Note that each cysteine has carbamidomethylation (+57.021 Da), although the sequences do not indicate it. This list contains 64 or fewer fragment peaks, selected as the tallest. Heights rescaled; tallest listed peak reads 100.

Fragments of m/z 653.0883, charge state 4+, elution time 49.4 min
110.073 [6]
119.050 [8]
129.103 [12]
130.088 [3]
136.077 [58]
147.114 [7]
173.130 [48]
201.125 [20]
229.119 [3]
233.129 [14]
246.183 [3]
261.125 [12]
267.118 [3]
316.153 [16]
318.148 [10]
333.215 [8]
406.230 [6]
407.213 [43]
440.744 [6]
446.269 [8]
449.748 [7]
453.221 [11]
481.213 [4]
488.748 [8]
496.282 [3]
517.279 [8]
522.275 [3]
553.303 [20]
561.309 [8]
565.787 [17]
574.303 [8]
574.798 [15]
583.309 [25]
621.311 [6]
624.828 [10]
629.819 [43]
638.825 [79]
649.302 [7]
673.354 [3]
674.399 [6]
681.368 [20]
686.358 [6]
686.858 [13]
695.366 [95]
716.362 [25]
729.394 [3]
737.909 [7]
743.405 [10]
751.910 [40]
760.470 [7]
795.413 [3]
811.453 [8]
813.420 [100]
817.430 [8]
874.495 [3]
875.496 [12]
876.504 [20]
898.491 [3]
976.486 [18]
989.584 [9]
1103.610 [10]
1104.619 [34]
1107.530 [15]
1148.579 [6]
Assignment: KGFIDLHSYSQLLMYPYGYSVK
Posterior probability: 0.99
Mods: none
Formula: C124H181N27O33S
Monoisotopic mass: 2608.3036 Da
Explained intensity: 73%
Bonds covered: 16 of 21
Protein: Carboxypeptidase A4 (CPA4, Q9UI42)
Organism: Homo sapiens
Labelled peaks:
* 147.114 = y1 +K
* 246.183 = y2 +V
* 333.215 = y3 +S
* 496.282 = y4 +Y
* 553.303 = y5 +G
* 716.362 = y6 +Y
* 813.420 = y7 +P
* 407.213 = y7(2+)
* 976.486 = y8 +Y
* 488.748 = y8(2+)
* 1107.530 = y9 +M
* 561.309 = b5
* 674.399 = b6 +L
* 811.453 = b7 +H
* 406.230 = b7(2+)
* 898.491 = b8 +S
* 449.748 = b8(2+)
* 1148.579 = b10 +YS
* 574.798 = b10(2+)
* 638.825 = b11(2+) +Q
* 695.366 = b12(2+) +L
* 751.910 = b13(2+) +L
* 817.430 = b14(2+) +M
* 686.358 = b17(3+) +YPY
* 129.103 = y1-H2O
* 130.088 = y1-NH3
* 795.413 = y7-H2O
* 440.744 = b8-H2O(2+)
* 522.275 = b9-H2O(2+)
* 565.787 = b10-H2O(2+)
* 629.819 = b11-H2O(2+)
* 686.858 = b12-NH3(2+)
* 743.405 = b13-NH3(2+)
* 201.125 = internal ID-CO
* 229.119 = internal ID
* 233.129 = internal YP-CO
* 261.125 = internal YP
* 318.148 = internal PYG
* 481.213 = internal YPYG
* 110.073 = imm(H)
* 136.077 = imm(Y)

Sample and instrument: This sample is of Homo sapiens origin. Acquired with HCD fragmentation.